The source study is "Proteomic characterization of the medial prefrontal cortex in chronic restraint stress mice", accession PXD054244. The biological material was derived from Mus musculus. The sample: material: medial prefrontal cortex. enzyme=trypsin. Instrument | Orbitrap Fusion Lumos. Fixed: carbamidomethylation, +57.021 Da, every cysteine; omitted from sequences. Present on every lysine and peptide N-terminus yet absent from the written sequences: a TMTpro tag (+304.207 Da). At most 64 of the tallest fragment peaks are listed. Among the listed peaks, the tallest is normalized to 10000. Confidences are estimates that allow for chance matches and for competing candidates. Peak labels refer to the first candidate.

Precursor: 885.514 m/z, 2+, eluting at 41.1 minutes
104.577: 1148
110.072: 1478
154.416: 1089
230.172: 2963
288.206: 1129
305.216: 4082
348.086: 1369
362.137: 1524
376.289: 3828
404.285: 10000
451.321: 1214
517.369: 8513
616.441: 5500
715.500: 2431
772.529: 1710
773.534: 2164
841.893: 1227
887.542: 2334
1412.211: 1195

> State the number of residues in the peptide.
Peptide length = 11 residues.

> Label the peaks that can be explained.
451.32  y1 +K
517.37  b2 +IV
616.44  b3 +V
715.50  b4 +V
772.53  b5 +G
887.54  b6 +D
305.22  tag ion

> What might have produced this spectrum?
1) IVVVGDSQCGK [95%]